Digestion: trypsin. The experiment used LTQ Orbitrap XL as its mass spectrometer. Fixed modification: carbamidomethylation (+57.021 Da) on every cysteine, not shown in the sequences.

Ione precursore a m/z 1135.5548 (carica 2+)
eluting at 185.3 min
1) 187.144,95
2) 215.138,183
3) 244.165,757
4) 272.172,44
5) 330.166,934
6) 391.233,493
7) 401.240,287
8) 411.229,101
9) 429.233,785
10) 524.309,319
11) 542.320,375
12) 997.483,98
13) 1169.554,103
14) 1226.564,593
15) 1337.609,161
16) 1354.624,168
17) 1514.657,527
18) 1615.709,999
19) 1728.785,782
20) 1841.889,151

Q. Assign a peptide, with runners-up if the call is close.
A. TLDVILTCQGGDYTNEVFPK, probability 99%

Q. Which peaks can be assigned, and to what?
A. y14 1615.709, b3 330.166, b4 429.233, y15 1728.785, y2 244.165, y11 1226.564, y13 1514.657, y3 391.233, b5 542.320, b5-H2O 524.309, a4 401.240, b2 215.138, y12 1354.624, y12-NH3 1337.609, y16 1841.889, y10 1169.554, b4-H2O 411.229, y8 997.483, a2 187.144

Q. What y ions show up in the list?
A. y2, y3, y8, y10, y11, y12, y13, y14, y15 and y16.

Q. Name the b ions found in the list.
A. b2, b3, b4 and b5.